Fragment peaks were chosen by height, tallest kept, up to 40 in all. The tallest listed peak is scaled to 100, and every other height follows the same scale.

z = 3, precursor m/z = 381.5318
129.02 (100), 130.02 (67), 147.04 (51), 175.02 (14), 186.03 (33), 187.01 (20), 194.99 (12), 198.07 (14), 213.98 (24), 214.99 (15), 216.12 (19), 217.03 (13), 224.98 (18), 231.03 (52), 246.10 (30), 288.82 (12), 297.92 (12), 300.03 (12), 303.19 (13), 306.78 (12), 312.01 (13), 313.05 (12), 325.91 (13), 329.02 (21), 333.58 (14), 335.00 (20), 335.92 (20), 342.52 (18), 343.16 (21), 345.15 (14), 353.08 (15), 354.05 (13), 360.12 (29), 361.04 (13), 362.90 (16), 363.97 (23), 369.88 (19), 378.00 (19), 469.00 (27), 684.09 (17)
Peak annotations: y1-H2O+ (129.02) | y1+ (147.04) | b2-H2O+ (198.07) | b2+ (216.12) | y2+ (246.10) | b6-H2O++ (333.58) | b6++ (342.52) | b3+ (353.08) | y3+ (360.12)
Possible peptides:
* SKHSEDVNVK 0.99
Chemical formula: C47H79N15O18
Calculated mass: 1141.5728 Da
Explained intensity: 32%
Taxon: Homo sapiens
Stretches of unproven order: S1-K2, S4-D6

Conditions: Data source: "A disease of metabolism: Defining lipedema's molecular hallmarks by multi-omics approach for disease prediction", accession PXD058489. Biological source: Homo sapiens. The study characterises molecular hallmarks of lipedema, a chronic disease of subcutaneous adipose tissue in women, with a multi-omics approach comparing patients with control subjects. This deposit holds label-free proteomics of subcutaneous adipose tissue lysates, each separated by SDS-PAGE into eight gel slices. Experimental condition: run type: fraction series; material: subcutaneous adipose tissue; fraction: gel slice 1. Digestion: trypsin. Instrument used: Orbitrap Fusion Lumos. The fragment scans are low resolution (about ±0.5 m/z).